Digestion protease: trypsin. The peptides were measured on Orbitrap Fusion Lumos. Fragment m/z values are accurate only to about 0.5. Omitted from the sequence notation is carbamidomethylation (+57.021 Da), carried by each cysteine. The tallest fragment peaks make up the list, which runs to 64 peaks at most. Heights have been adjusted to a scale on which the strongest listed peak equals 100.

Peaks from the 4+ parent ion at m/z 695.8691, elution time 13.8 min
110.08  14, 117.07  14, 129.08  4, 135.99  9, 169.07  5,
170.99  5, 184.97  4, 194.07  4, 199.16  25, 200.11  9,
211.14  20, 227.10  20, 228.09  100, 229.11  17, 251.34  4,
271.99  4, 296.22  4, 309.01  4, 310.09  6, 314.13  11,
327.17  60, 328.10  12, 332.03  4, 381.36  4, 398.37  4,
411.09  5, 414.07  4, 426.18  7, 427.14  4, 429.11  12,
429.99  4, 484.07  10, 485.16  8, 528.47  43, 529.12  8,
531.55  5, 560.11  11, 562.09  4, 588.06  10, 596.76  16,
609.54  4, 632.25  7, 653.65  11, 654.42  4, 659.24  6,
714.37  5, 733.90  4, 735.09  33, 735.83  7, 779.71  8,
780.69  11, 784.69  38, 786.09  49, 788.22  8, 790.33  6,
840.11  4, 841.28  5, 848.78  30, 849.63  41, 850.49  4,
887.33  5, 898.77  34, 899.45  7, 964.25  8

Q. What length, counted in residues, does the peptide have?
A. A total of 25 residues.

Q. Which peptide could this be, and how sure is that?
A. VQVVPESDMVEVYLHPGAVVFGRPR
How sure: 99%

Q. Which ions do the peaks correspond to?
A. 632.25 -> y5; 528.47 -> y10++; 596.76 -> y11++; 653.65 -> y12++; 735.09 -> y13++; 784.69 -> y14++; 848.78 -> y15++; 898.77 -> y16++; 964.25 -> y17++; 228.09 -> b2; 327.17 -> b3; 426.18 -> b4; 714.37 -> y6-NH3; 211.14 -> b2-NH3; 310.09 -> b3-NH3; 786.09 -> b14-H2O++ or y21+++; 110.08 -> imm. H; 135.99 -> imm. Y

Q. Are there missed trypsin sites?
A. No, none.